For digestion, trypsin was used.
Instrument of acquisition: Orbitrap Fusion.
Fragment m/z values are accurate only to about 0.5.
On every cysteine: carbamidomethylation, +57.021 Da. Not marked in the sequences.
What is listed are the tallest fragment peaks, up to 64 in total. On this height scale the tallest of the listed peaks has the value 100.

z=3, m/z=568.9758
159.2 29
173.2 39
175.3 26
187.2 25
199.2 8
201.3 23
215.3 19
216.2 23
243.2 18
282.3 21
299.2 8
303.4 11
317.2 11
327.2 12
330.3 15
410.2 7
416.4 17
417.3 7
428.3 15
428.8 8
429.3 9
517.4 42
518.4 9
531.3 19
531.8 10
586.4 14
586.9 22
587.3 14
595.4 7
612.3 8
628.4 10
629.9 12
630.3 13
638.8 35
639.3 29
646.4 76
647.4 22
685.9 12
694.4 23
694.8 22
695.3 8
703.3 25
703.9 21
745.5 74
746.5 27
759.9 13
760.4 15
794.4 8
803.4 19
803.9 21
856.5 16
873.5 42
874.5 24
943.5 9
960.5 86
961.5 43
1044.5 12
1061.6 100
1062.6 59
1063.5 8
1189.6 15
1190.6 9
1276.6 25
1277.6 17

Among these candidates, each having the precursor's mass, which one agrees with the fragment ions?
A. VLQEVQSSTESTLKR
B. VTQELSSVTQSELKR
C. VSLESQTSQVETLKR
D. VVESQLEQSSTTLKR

Option C: VSLESQTSQVETLKR. Matched b and y ions stand at 7 for A, 8 for B, 19 for C and 6 for D.

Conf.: near certain, 99%
Assignments: {"y9": 1061.6, "y8 or b9": 960.5, "y5": 646.4, "y6": 745.5, "y9 isotope": 1062.6, "y4": 517.4, "y7": 873.5, "y11 2+": 638.8, "a2": 159.2, "y6 isotope": 746.5, "y1": 175.3, "y11": 1276.6, "y12 2+": 703.3, "b2": 187.2, "y7 isotope": 874.5, "y12-H2O 2+": 694.4, "y5 isotope": 647.4, "y14 2+": 803.9, "b3-H2O": 282.3, "y9 2+": 531.3, "y3": 416.4, "y11 isotope": 1277.6, "y7-NH3": 856.5, "y10": 1189.6, "y7-H2O 2+": 428.3, "y13 2+": 760.4, "y11-H2O 2+": 629.9, "y2": 303.4, "y5-H2O": 628.4, "y4 isotope": 518.4, "b9-NH3 or y8-NH3": 943.5, "y10 isotope": 1190.6, "y14-H2O 2+": 794.4, "y10 2+": 595.4}